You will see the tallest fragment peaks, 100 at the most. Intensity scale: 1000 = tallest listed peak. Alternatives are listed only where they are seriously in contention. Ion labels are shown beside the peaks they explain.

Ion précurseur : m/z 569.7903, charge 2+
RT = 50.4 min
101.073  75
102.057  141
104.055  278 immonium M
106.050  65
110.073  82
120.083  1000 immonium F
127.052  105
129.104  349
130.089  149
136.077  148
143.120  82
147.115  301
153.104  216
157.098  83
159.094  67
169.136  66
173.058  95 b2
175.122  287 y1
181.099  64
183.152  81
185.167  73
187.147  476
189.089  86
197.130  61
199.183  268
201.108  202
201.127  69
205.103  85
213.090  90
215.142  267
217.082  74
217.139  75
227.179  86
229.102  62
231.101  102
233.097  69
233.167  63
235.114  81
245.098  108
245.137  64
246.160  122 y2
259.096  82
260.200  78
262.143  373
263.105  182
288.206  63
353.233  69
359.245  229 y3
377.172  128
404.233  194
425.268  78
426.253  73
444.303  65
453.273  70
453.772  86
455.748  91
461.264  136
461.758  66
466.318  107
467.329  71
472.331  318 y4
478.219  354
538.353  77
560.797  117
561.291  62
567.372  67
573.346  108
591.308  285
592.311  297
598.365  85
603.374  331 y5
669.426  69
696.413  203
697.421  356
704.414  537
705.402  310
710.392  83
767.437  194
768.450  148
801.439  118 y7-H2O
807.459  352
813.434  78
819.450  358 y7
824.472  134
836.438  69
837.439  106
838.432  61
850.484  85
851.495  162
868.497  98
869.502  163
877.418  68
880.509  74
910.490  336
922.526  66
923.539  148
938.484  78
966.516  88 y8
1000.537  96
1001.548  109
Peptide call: GDFDTMIIAR (confidence 99%)
Elemental formula: C49H79N13O16S | Error: +15.1 ppm | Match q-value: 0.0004 | Order not fixed by the main ion series: G1-D2, D4-T5
Likely co-fragmented peptide: KNLIEVPM(ox)VESTIPHEVIGR [z=4] - y4 444.303, y5 573.346, b5 598.365, y7 807.459

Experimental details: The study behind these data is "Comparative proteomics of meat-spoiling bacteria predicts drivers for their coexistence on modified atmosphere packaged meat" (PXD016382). Sample conditions: material: bacterial cells; medium: meat simulation medium; time: exponential growth phase. Digestion protease: trypsin. Instrument and fragmentation method: Q Exactive HF-X, HCD.